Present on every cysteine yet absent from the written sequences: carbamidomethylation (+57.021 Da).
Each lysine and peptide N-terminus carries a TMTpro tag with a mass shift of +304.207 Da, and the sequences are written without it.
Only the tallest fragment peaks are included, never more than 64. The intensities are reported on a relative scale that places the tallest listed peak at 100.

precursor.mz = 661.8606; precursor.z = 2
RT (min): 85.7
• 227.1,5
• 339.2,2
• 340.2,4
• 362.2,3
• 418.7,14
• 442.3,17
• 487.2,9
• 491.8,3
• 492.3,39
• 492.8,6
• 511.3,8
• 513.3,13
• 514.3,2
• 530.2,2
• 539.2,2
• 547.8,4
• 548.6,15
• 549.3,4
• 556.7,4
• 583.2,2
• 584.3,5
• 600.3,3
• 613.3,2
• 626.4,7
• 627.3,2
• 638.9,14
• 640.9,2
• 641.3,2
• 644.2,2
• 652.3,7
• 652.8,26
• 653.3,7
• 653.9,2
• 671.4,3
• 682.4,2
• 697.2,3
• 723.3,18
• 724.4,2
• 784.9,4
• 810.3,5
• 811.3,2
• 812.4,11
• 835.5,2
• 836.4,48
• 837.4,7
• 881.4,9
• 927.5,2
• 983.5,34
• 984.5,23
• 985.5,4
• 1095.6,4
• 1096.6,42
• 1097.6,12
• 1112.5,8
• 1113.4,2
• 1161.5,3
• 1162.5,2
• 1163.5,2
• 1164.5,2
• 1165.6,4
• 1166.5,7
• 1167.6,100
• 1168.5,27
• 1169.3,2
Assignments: 227.1 = y2, 340.2 = y3, 487.2 = y4, 600.3 = y5, 652.3 = b3, 652.8 = prec-H2O^2, 671.4 = y6, 723.3 = b4, 724.4 = b4 M+1, 836.4 = b5, 837.4 = b5 M+1, 983.5 = b6, 984.5 = b6 M+1, 1096.6 = b7, 1097.6 = b7 M+1, 1167.6 = b8, 1168.5 = b8 M+1
Putative peptide: SMEAIFLAH
Confidence: 0.99
Alternatives: -
Modified residues: only the fixed ones | Chemical formula: C54[13C]7H96N12[15N]2O16S | Precursor error: +3.1 ppm | Matched intensity: 58% | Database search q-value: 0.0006 | Precursor neutral mass: 1321.707 Da | Peptide ends: one end was not made by the enzyme | Order taken from the database: S1-E3

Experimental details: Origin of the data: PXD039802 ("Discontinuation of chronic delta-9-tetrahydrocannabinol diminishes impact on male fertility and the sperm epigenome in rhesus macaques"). The sample derives from Macaca mulatta. Recorded for this sample: run type: fraction series; material: seminal fluid; mixed conditions: pre-THC, moderate THC, heavy THC and post-discontinuation samples plus pooled reference. The digestion used trypsin. Instrument used: Orbitrap Fusion. Fragment masses are of low resolution, good to about 0.5 m/z.